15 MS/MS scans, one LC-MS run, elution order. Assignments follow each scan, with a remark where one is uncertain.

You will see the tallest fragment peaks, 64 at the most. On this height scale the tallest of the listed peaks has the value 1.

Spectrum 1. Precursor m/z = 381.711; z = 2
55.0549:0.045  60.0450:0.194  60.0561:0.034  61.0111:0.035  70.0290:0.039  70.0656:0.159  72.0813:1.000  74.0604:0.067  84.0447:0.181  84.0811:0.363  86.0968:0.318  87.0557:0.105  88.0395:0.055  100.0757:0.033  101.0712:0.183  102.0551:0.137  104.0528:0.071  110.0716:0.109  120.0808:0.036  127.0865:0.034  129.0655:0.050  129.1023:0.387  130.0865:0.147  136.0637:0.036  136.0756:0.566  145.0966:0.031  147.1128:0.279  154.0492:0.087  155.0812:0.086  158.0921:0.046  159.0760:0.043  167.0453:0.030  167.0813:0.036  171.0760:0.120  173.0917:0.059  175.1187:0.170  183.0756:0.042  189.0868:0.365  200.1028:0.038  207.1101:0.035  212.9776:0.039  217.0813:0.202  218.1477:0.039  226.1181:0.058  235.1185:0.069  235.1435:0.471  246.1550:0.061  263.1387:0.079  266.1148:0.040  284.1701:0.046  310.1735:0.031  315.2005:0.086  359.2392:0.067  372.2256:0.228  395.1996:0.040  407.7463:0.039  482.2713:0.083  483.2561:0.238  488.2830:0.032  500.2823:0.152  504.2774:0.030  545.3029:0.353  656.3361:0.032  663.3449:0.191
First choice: VYQGPAK
Confidence in the match: 99%
Chemical formula: C35H55N9O10; Observed mass: 761.407 Da
Ion assignments:
72.0813: immonium V
136.0756: immonium Y
235.1435: a2
129.1023: y1-H2O
84.0811: immonium K-NH3
147.1128: y1
483.2561: y5-NH3
372.2256: y4
663.3449: y6
101.0712: immonium Q
84.0447: immonium Q-NH3
70.0656: immonium P
500.2823: y5
130.0865: y1-NH3
155.0812: int GP
315.2005: y3
263.1387: b2
226.1181: int GPA
218.1477: y2
127.0865: int GP-CO

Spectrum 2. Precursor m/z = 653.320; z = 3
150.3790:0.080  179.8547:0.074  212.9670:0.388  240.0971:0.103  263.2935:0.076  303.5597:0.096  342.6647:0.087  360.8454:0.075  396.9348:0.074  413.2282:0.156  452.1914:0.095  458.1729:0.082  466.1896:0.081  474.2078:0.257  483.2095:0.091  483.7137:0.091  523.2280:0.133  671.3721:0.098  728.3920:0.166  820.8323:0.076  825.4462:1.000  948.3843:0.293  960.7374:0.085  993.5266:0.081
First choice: QQQQSHNNPAPGPEGQLK
Confidence in the match: 60%
Observed mass: 1956.938 Da
Ion assignments:
825.4462: y8
948.3843: b8-NH3
474.2078: b8-H2O²⁺
728.3920: y7
413.2282: y8²⁺
523.2280: b9-NH3²⁺
240.0971: b2-NH3
671.3721: y6
483.7137: b8²⁺ 13C
483.2095: b8²⁺
993.5266: y10

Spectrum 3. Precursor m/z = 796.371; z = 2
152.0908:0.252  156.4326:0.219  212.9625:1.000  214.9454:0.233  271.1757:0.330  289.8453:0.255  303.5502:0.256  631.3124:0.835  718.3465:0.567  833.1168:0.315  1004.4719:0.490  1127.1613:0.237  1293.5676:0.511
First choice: AGGISSDGTQSPGTGSGR
Confidence in the match: 60%
Observed mass: 1590.727 Da
Ion assignments:
631.3124: y7
718.3465: y8
1293.5676: y14
1004.4719: y11

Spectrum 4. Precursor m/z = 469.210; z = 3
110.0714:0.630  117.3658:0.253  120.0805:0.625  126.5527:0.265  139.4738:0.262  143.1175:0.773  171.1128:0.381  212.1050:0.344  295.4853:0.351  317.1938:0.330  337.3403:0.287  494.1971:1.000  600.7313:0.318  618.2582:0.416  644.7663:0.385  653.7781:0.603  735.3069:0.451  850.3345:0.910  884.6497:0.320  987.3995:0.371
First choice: VATFHDC[Propionamide]EDAAR
Confidence in the match: 99%
Chemical formula: C58H88N18O21S; Observed mass: 1404.608 Da
Ion assignments:
494.1971: y8²⁺
850.3345: y7
143.1175: a2
110.0714: immonium H
120.0805: immonium F
653.7781: y11²⁺
735.3069: y6
618.2582: y10²⁺
644.7663: y11-H2O²⁺
171.1128: b2
987.3995: y8
317.1938: y3

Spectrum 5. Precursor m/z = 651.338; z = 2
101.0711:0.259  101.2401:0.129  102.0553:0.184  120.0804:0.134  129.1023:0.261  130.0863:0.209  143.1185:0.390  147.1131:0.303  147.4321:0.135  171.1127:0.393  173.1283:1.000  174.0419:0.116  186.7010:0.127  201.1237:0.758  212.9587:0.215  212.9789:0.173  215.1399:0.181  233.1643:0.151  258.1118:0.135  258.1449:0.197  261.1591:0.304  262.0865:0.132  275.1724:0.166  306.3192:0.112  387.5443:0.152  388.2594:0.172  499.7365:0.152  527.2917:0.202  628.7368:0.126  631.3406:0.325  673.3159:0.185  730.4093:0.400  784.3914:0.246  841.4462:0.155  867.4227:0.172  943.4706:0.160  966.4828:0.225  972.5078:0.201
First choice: SLENQVENLQK
Confidence in the match: 99%
Chemical formula: C54H92N16O21; Observed mass: 1300.661 Da
Ion assignments:
173.1283: a2
201.1237: b2
730.4093: y6
631.3406: y5
147.1131: y1
129.1023: y1-H2O
101.0711: immonium Q
130.0863: y1-NH3
972.5078: y8
258.1449: y2-NH3
102.0553: immonium E
388.2594: y3
275.1724: y2
841.4462: y7-NH3

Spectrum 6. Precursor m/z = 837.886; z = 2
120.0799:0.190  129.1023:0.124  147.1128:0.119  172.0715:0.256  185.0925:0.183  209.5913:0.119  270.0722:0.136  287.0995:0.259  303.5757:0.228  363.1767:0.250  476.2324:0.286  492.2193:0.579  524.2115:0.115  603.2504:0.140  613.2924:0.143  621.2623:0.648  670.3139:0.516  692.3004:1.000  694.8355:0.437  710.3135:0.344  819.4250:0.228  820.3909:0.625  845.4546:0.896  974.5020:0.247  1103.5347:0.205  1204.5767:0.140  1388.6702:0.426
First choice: NGDPSTEEPMLSLER
Confidence in the match: 90%
Chemical formula: C68H111N19O28S; Observed mass: 1673.757 Da
Ion assignments:
845.4546: y7
694.8355: y12²⁺
1388.6702: y12
287.0995: b3
172.0715: b2
974.5020: y8
1103.5347: y9
1204.5767: y10
270.0722: b3-NH3

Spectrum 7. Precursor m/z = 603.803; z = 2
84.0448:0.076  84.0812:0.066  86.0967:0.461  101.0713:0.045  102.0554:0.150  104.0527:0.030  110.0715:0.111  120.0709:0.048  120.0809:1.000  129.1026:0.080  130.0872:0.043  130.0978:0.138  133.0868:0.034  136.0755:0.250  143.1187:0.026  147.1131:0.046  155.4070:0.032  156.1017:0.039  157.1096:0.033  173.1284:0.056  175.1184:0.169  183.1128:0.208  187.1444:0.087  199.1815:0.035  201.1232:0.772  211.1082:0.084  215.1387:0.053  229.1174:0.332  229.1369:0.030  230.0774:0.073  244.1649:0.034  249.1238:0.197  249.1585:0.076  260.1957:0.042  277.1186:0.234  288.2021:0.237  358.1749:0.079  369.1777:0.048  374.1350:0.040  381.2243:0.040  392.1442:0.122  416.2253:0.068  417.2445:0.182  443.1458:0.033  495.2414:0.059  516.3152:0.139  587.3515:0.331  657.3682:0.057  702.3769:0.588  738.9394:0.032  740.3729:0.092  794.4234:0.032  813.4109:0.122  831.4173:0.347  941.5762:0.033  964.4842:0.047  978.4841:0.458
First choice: EVFEDAVEIR
Confidence in the match: 99%
Chemical formula: C53H83N13O19; Observed mass: 1205.591 Da
Ion assignments:
120.0809: immonium F
201.1232: a2
702.3769: y6
86.0967: immonium L/I
978.4841: y8
831.4173: y7
229.1174: b2
587.3515: y5
288.2021: y2
277.1186: int FE
249.1238: int FE-CO
417.2445: y3
175.1184: y1
102.0554: a1
516.3152: y4
392.1442: int FED
813.4109: y7-H2O
211.1082: b2-H2O
358.1749: b3-H2O
84.0448: immonium E-H2O
374.1350: int FED-H2O
157.1096: y1-H2O

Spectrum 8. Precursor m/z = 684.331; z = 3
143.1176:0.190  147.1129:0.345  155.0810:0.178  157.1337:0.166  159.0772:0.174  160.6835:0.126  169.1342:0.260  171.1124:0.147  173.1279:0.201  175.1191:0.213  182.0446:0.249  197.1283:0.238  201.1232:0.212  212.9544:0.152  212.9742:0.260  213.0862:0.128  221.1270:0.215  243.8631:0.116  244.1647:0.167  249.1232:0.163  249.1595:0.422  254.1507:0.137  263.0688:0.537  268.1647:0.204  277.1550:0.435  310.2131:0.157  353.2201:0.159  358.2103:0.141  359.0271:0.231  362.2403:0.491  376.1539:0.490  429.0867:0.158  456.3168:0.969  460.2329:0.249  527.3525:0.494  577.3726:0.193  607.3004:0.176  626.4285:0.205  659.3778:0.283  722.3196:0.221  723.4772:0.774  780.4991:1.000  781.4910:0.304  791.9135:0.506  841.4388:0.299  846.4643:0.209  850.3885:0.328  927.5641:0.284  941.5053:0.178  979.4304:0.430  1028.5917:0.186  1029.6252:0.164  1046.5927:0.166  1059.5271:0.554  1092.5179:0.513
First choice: DM[Oxidation]LC[Propionamide]SQEETFGPVAPVIK
Confidence in the match: 99%
Chemical formula: C89H143N21O30S2; Observed mass: 2049.971 Da
Ion assignments:
780.4991: y8
456.3168: y4
723.4772: y7
263.0688: b2
527.3525: y5
362.2403: y7²⁺
376.1539: b3
147.1129: y1
927.5641: y9
626.4285: y6
268.1647: int PVA
577.3726: int PVAPVI
310.2131: int PVI
254.1507: int GPV
Likely co-fragmented peptide: YLLEQDFPGMR, charge 2, m/z 684.83; its peaks: y1 175.1191, b2 277.1550, y4 460.2329, y5 607.3004, y7 850.3885, y8 979.4304, y9 1092.5179

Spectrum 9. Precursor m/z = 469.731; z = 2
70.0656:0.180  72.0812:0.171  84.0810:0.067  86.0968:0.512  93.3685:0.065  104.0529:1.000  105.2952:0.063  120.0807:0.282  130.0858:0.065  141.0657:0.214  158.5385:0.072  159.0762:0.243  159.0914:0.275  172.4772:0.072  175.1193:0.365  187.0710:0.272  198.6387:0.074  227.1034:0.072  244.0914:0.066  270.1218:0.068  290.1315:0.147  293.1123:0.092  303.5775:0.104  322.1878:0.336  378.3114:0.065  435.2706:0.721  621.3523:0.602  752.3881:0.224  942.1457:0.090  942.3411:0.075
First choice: ADMWLFR
Confidence in the match: 99%
Chemical formula: C44H63N11O10S; Observed mass: 937.447 Da
Ion assignments:
104.0529: immonium M
435.2706: y3
621.3523: y4
86.0968: immonium L/I
175.1193: y1
322.1878: y2
120.0807: immonium F
159.0914: immonium W
187.0710: b2
159.0762: a2
752.3881: y5

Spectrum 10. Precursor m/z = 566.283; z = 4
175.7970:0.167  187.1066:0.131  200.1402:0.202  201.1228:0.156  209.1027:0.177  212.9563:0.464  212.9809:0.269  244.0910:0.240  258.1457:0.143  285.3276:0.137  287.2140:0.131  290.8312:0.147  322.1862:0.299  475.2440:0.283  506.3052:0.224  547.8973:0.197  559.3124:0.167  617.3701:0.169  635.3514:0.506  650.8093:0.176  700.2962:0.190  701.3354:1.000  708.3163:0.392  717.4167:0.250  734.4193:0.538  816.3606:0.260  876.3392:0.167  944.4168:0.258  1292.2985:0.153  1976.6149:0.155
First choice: AHLLAEVIDNLEQDPEHYR
Confidence in the match: 99%
Chemical formula: C99H152N28O33; Observed mass: 2261.103 Da
Ion assignments:
701.3354: y5
734.4193: b7
635.3514: b6
708.3163: y11²⁺
322.1862: b3
475.2440: y3
816.3606: y6
944.4168: y7
244.0910: int QD
506.3052: b5
209.1027: b2

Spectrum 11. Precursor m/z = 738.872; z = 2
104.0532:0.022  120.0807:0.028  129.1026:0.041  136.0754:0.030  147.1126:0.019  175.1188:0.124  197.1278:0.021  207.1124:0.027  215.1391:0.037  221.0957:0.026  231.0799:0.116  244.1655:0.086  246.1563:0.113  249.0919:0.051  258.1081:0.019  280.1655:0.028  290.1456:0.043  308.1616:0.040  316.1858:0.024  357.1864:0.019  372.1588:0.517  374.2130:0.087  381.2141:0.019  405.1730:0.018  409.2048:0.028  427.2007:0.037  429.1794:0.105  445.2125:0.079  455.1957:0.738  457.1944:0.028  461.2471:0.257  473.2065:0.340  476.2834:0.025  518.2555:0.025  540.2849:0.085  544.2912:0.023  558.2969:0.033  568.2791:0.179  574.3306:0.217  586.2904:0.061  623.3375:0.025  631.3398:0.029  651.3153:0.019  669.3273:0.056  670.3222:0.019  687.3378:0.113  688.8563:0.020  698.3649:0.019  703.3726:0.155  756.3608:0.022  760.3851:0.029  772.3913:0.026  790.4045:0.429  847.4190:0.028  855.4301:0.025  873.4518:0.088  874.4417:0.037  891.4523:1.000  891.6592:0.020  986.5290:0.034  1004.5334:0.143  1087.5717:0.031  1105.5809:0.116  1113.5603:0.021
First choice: [Gln->pyro-Glu]-QLM[Oxidation]TLTSELSQAR
Confidence in the match: 99%
Chemical formula: C61H105N17O23S; Observed mass: 1475.729 Da
Ion assignments:
891.4523: y8
455.1957: b4-H2O
372.1588: b3
790.4045: y7
473.2065: b4
461.2471: y4
574.3306: y5
568.2791: b5-H2O
703.3726: y6
1004.5334: y9
175.1188: y1
231.0799: int M[Oxidation]T-H2O
1105.5809: y10
246.1563: y2
687.3378: b6
374.2130: y3
445.2125: a4
586.2904: b5
669.3273: b6-H2O
249.0919: int M[Oxidation]T
308.1616: b3-CH4SO
215.1391: int TL
986.5290: y9-H2O
558.2969: a5
1087.5717: y10-H2O
409.2048: b4-CH4SO
207.1124: b2-H2O
221.0957: int M[Oxidation]T-CO
772.3913: y7-H2O
623.3375: b6-CH4SO
316.1858: int TLT
544.2912: y10-H2O²⁺
756.3608: b7-H2O
104.0532: immonium M
197.1278: a2
357.1864: y3-NH3

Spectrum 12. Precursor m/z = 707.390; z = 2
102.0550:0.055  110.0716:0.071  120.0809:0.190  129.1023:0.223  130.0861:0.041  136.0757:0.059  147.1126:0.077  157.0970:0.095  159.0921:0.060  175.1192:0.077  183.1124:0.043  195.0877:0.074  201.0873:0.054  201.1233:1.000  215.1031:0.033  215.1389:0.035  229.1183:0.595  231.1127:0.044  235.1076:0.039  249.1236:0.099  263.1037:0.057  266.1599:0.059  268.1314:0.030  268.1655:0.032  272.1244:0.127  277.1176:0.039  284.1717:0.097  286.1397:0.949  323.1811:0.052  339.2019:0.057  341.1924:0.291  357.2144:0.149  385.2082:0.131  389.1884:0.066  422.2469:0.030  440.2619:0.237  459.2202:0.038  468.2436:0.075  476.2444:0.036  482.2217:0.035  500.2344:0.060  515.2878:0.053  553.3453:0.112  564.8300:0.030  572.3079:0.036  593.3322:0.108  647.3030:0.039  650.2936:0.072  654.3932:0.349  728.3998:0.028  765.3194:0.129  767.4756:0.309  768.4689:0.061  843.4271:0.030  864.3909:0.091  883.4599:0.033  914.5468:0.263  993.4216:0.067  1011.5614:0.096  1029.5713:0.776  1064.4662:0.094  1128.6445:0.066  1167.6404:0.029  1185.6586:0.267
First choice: DLGVDFLTIVGHK
Confidence in the match: 99%
Chemical formula: C65H104N16O19; Observed mass: 1412.765 Da
Ion assignments:
201.1233: a2
286.1397: b3
1029.5713: y9
229.1183: b2
654.3932: y6
767.4756: y7
341.1924: y3
1185.6586: y11
914.5468: y8
440.2619: y4
129.1023: y1-H2O
120.0809: immonium F
357.2144: a4
385.2082: b4
272.1244: int GVD
553.3453: y5
593.3322: y11²⁺
284.1717: y2
1011.5614: y9-H2O
157.0970: int GV
147.1126: y1
195.0877: int GH
110.0716: immonium H
1128.6445: y10
500.2344: b5
266.1599: y2-H2O
263.1037: int DF
515.2878: y9²⁺
323.1811: y3-H2O
130.0861: y1-NH3
647.3030: b6
235.1076: int DF-CO
482.2217: b5-H2O
215.1389: int LT
215.1031: int VD
268.1314: b3-H2O
843.4271: b8-H2O

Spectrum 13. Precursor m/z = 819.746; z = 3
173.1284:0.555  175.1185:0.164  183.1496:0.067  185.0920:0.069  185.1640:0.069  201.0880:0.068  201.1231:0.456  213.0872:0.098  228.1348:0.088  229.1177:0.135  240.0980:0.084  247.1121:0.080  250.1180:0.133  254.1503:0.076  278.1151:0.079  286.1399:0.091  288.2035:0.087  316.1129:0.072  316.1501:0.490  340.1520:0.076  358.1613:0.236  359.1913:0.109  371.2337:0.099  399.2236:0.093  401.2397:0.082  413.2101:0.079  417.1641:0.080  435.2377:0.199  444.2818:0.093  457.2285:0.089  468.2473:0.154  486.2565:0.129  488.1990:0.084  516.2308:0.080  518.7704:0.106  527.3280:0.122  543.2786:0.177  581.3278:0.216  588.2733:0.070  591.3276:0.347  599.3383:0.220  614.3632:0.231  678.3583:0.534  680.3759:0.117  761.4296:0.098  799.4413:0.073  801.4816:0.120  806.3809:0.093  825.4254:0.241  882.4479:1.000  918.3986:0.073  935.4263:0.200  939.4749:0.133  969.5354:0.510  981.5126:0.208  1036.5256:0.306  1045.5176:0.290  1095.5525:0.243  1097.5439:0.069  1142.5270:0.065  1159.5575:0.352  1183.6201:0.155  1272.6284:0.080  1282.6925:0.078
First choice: TVDIGIVTAEDALNYGFSGVM[Oxidation]LR
Confidence in the match: 99%
Chemical formula: C108H173N27O36S; Observed mass: 2456.216 Da
Ion assignments:
882.4479: y8
173.1284: a2
678.3583: y6
316.1501: b3
201.1231: b2
1159.5575: y10
591.3276: y5
1045.5176: y9
1095.5525: y10-CH4SO
825.4254: y7
614.3632: y6-CH4SO
599.3383: b6
581.3278: b6-H2O
981.5126: b10-H2O
435.2377: y3
175.1185: y1
468.2473: b5-H2O
229.1177: int DI
250.1180: int NY-CO
486.2565: b5
527.3280: y5-CH4SO
761.4296: y7-CH4SO
399.2236: int DIGI
286.1399: int DIG
228.1348: int LN
288.2035: y2
247.1121: int VM[Oxidation]
1272.6284: y11
417.1641: int TAED
278.1151: int NY
316.1129: int AED
201.0880: int AE
1142.5270: y10-NH3

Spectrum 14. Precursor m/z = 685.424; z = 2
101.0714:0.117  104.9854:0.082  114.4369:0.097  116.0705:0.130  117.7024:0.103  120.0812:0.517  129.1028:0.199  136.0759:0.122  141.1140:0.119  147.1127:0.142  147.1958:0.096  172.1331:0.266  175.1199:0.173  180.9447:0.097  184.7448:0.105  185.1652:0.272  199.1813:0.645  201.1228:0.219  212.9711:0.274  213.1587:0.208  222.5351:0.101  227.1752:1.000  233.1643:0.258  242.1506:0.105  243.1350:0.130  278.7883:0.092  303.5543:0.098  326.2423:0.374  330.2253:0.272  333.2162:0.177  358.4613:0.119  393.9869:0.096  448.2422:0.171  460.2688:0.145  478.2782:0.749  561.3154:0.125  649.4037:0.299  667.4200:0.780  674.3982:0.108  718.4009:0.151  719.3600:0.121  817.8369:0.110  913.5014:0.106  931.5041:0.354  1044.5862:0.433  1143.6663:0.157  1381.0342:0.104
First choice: LLVLEQLLDSVK
Confidence in the match: 90%
Chemical formula: C63H112N14O19; Observed mass: 1368.833 Da
Ion assignments:
227.1752: b2
199.1813: a2
1044.5862: y9
326.2423: b3
931.5041: y8
129.1028: y1-H2O
333.2162: y3
448.2422: y4
1143.6663: y10
147.1127: y1
561.3154: y5
101.0714: immonium Q
674.3982: y6
913.5014: y8-H2O

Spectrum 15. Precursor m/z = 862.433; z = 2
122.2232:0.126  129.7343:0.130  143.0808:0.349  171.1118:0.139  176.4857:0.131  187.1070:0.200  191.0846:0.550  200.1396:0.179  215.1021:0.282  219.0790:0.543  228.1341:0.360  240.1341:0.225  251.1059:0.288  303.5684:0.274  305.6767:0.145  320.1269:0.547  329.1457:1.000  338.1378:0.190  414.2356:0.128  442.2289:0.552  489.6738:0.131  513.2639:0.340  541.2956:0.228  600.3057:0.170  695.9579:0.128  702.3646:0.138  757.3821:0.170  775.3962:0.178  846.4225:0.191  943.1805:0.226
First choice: DVNLASFIEQVAVSMT
Confidence in the match: 90%
Chemical formula: C75H122N18O26S; Observed mass: 1722.851 Da
Ion assignments:
329.1457: b3
442.2289: b4
191.0846: int SM-CO
320.1269: y3-H2O
219.0790: int SM
228.1341: int NL
513.2639: b5
251.1059: y2
215.1021: b2
187.1070: a2
338.1378: y3
200.1396: int NL-CO
171.1118: int VA
414.2356: a4

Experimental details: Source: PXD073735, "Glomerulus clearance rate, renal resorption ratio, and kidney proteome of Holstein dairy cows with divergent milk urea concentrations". Species of origin: Bos taurus. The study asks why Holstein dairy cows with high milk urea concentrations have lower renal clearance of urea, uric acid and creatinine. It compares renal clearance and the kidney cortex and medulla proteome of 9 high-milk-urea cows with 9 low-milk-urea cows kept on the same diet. Recorded for this sample: strain: German Holstein; material: kidney cortex and medulla; medium: total mixed ration, 15% crude protein. Cleavage enzyme: trypsin. Acquired on Q Exactive HF.